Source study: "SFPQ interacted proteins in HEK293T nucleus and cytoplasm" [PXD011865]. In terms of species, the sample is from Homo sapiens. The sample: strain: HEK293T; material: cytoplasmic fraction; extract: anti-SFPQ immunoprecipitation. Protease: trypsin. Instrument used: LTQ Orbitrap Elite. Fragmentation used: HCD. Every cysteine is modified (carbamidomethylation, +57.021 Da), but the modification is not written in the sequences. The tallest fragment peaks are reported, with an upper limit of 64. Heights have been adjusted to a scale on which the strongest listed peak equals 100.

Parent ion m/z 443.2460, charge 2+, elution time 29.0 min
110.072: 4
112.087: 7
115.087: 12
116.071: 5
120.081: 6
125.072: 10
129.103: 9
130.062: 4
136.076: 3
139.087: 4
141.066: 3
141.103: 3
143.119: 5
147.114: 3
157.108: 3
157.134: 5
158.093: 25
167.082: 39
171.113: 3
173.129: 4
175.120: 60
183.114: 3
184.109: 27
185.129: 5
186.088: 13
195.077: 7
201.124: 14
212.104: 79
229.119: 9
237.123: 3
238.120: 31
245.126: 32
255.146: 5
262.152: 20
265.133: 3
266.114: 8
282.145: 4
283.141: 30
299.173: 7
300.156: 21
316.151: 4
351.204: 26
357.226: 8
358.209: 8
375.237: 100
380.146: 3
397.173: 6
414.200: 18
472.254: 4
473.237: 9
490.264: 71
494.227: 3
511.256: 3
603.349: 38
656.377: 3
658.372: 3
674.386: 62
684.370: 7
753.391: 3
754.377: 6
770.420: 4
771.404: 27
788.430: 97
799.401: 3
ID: NIAPN(deam)ISR
P(correct): 0.70
Runners-up: N(deam)IAPNISR (confidence 0.05); PNDIATVR (confidence 0.05)
Ions assigned, assuming the first: imm. R-NH3 at 112.087, y1-H2O at 157.108, y1-NH3 at 158.093, y1 at 175.120, y4-NH3++ at 237.123, y2-NH3 at 245.126, y2 at 262.152, b3-NH3 at 282.145, b3 at 299.173, int. N(deam)IS at 316.151, y3-H2O at 357.226, y3-NH3 at 358.209, y3 at 375.237, y4-H2O at 472.254, y4-NH3 at 473.237, y4 at 490.264, b5-NH3 at 494.227, b5 at 511.256